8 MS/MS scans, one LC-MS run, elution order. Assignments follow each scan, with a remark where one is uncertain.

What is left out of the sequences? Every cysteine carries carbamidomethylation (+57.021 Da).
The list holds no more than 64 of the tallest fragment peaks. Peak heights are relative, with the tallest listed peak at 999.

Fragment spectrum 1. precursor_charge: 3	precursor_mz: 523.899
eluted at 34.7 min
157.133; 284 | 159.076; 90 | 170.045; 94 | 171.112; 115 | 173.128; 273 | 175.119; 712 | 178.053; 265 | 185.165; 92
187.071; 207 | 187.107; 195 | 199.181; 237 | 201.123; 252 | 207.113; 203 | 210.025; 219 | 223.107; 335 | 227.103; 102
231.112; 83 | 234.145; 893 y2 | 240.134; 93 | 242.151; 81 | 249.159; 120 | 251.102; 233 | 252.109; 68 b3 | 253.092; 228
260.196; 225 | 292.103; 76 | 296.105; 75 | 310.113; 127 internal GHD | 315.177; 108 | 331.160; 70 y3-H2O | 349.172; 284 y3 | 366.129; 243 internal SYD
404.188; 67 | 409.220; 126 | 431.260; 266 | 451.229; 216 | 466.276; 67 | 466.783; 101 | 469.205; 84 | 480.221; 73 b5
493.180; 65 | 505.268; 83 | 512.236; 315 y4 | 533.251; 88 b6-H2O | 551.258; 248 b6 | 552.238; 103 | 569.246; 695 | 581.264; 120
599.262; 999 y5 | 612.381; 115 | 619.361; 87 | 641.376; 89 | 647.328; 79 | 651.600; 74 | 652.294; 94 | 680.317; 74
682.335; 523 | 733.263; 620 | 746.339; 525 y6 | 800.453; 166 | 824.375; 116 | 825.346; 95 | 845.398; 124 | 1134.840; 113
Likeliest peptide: GGHDLASGEFSYDSK, secure

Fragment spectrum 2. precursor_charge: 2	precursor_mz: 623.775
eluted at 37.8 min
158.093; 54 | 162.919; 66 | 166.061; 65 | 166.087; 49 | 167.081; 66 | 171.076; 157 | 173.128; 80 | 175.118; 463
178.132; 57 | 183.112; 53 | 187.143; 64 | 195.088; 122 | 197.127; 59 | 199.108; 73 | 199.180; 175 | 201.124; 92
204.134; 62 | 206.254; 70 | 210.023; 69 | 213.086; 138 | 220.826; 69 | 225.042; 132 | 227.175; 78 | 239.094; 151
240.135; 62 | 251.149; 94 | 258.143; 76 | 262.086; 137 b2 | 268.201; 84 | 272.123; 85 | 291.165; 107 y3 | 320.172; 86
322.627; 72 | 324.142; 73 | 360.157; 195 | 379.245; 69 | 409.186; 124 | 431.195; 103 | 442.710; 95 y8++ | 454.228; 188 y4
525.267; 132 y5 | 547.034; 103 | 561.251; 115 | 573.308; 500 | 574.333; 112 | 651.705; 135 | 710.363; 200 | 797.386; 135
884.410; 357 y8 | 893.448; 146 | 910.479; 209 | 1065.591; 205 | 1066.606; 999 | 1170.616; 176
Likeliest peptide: TCTPDFAYGSK, probable

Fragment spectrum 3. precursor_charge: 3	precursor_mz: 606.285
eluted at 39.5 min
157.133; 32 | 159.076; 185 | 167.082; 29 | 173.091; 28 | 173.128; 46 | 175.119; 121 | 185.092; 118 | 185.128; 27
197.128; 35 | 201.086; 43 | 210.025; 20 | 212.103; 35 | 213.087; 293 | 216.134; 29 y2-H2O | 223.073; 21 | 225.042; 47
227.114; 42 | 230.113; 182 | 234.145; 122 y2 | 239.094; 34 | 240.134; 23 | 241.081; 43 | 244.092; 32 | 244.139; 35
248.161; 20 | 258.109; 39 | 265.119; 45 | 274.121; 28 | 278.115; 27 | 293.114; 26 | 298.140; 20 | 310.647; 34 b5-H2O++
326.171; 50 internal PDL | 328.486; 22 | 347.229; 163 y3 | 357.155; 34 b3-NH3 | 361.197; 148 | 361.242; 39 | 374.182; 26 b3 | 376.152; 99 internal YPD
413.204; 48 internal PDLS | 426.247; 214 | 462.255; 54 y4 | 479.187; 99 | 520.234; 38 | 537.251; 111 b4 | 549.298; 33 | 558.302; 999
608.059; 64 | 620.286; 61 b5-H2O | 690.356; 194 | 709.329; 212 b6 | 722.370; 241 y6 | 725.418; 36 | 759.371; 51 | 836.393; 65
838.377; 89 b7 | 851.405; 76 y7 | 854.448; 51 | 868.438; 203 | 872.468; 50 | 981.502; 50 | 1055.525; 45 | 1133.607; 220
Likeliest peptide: KMNYTAEQEYPDLSK, secure

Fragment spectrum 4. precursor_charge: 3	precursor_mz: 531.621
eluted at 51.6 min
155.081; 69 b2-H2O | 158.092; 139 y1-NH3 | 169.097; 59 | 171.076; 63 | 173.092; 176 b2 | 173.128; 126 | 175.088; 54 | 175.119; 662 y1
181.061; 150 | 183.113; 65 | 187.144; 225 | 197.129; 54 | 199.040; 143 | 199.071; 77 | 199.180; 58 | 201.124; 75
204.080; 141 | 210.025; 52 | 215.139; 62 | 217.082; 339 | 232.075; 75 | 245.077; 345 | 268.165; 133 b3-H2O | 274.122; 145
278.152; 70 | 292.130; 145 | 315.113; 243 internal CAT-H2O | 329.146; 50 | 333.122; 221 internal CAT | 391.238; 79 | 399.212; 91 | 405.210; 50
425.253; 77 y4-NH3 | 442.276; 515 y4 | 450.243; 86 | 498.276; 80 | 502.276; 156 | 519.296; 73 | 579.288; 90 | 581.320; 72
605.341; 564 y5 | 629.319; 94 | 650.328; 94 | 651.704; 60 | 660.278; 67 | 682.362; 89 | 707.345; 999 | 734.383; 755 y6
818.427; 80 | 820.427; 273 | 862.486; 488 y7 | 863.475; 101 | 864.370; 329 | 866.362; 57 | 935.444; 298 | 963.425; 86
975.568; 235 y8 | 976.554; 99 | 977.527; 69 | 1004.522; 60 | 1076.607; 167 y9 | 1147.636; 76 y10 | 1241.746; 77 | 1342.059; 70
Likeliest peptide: ATLCATLKEYPAVR, secure

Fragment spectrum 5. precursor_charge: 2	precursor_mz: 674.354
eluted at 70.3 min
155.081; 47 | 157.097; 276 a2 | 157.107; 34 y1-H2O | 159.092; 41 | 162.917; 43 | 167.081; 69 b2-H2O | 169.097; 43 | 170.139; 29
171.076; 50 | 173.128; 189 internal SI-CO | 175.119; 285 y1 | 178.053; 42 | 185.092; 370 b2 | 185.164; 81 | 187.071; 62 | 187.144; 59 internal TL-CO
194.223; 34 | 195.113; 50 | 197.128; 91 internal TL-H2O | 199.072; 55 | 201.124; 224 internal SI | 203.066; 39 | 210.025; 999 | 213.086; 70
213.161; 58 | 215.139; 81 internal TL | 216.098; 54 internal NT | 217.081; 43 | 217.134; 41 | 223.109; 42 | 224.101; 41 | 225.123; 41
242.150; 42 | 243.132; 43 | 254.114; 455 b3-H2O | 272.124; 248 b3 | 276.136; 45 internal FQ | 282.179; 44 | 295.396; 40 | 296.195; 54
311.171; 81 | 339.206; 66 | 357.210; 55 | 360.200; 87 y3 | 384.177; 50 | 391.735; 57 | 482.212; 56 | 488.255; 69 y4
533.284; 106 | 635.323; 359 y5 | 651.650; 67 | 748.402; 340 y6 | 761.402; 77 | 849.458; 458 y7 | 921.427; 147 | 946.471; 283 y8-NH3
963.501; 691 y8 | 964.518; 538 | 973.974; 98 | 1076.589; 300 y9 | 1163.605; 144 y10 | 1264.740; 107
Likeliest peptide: SPSINTLFQGQR, secure

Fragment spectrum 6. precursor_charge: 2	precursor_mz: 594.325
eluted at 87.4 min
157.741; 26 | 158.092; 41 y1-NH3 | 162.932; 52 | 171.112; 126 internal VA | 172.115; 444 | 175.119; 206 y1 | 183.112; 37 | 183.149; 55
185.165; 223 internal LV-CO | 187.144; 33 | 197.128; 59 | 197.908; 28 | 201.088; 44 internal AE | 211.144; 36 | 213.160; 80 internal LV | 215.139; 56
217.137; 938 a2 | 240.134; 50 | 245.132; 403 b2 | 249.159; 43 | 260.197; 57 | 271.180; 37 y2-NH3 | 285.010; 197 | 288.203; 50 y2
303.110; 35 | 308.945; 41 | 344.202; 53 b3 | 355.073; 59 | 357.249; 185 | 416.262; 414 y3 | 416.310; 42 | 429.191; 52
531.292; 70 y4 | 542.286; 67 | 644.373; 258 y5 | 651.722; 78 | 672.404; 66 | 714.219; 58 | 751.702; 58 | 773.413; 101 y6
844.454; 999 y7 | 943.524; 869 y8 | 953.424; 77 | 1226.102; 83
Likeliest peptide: MLVAELN[+0.9840]QLR, secure

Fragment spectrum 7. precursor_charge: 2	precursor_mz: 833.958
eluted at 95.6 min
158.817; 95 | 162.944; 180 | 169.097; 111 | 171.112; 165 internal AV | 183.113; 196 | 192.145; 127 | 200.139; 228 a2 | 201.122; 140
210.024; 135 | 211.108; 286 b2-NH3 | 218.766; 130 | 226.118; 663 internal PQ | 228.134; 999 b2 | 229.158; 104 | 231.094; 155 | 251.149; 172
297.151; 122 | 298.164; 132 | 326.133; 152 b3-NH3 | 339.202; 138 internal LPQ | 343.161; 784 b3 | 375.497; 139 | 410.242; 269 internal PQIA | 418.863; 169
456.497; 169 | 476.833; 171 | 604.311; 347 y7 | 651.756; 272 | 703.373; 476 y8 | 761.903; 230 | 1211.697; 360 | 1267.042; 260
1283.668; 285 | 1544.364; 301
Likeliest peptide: NLDLPQIAVVGGQSAGK, probable

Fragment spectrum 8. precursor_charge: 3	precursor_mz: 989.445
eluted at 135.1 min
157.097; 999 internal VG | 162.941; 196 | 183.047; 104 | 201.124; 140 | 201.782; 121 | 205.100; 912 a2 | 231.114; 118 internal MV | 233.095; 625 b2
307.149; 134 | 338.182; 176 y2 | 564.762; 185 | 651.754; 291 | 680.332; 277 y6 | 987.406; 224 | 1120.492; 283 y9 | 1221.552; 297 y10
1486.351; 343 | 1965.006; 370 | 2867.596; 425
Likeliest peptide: TMVGFGPEDDHFVAELTYNYGVGEYR, uncertain

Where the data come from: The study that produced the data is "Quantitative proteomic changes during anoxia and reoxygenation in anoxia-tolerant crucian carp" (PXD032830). Protein cleavage by trypsin. Data acquired on Q Exactive.